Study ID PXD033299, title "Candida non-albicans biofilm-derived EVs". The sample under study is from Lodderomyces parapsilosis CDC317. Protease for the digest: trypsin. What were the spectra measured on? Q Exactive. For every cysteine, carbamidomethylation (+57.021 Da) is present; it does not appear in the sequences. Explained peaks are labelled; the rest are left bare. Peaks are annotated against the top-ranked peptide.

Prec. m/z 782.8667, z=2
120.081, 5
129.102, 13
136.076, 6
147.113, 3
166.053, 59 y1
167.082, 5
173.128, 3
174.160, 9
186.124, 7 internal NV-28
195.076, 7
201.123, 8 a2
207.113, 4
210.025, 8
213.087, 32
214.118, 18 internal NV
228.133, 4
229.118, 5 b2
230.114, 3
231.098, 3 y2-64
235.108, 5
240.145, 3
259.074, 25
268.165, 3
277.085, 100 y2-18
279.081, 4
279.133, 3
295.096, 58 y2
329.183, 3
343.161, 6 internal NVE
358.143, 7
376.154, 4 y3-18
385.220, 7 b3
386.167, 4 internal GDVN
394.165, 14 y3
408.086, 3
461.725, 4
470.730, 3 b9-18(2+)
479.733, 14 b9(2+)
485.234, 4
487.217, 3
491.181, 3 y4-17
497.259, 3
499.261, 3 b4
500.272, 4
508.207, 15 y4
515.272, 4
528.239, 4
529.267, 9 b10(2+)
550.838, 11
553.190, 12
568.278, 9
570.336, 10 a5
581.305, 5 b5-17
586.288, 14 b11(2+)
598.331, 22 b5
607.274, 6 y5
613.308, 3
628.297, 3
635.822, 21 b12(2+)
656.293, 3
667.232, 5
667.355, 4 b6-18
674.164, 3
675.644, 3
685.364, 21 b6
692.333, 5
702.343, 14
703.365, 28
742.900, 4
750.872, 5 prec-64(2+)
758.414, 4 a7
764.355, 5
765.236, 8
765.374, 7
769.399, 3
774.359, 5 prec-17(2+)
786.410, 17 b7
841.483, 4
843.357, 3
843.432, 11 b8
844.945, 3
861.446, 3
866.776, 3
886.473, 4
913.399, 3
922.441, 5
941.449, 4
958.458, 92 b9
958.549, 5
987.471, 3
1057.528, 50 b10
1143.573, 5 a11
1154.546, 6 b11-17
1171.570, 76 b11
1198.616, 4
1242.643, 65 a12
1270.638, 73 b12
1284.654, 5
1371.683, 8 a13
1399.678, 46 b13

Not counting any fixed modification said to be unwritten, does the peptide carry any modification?
Yes, oxidation on M14.

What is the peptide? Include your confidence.
1) DLRNVSTGDVNVEM[+15.9949] 99%

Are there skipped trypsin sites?
Cleavage was missed after R3, for a total of 1.

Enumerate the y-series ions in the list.
y1, y2, y3, y4 and y5.

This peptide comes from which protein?
Keratin, type I cytoskeletal 10 (KRT10, P13645, Homo sapiens), residues 293 to 306.

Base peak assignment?
It is y2-18 at m/z 277.085: the last 2 residues (EM), charge 1+ after loss of water.